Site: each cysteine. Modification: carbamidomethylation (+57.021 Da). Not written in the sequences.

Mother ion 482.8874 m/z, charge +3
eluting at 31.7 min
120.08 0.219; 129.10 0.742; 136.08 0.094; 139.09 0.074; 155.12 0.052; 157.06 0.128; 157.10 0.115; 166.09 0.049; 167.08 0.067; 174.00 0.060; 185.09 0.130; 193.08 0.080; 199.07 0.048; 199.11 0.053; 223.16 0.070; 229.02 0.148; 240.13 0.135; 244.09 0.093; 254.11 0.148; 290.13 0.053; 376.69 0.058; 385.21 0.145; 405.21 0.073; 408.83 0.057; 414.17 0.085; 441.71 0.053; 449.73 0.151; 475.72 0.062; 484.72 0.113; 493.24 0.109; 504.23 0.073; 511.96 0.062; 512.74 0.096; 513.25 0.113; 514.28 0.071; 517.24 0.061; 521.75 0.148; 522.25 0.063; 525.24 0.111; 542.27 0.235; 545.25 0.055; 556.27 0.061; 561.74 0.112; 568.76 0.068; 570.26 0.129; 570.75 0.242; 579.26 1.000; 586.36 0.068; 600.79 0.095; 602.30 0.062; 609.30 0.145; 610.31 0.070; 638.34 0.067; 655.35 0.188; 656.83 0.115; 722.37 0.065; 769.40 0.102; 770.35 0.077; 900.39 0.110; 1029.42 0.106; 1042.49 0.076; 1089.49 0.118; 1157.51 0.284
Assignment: KEFHLNESGDPSS
Confidence: confident
Modified residues: none
Chemical formula: C61H91N17O24
Calculated monoisotopic mass: 1445.6423 Da
Mass error: -1.3 ppm
Intensity explained: 57%
Bonds covered: 9 of 12
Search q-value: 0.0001
Peak annotations: 193.08: y2+; 290.13: y3+; 405.21: b3+; 542.27: b4+; 655.35: b5+; 769.40: b6+; 385.21: b6++; 449.73: b7++; 493.24: b8++; 1042.49: b9+; 521.75: b9++; 1157.51: b10+; 579.26: b10++; 240.13: b2-H2O+; 525.24: b4-NH3+; 638.34: b5-NH3+; 376.69: b6-NH3++; 484.72: b8-NH3++; 512.74: b9-H2O++; 570.26: b10-H2O++; 570.75: b10-NH3++; 514.28: a4+; 157.10: int PS-CO; 167.08: int PS-H2O; 185.09: int PS; 244.09: int NE; 414.17: int EFH; 120.08: immonium F; 513.25: b9-H2O++ M+1

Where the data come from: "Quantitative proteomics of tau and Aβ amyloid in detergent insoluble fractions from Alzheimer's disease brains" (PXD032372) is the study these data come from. The sample material stems from Homo sapiens. Conditions of this sample: material: frontal cortex; clinical group: Alzheimer's disease. Digestion was done with Lys-N. The measurements used Orbitrap Eclipse as the mass spectrometer and HCD for fragmentation.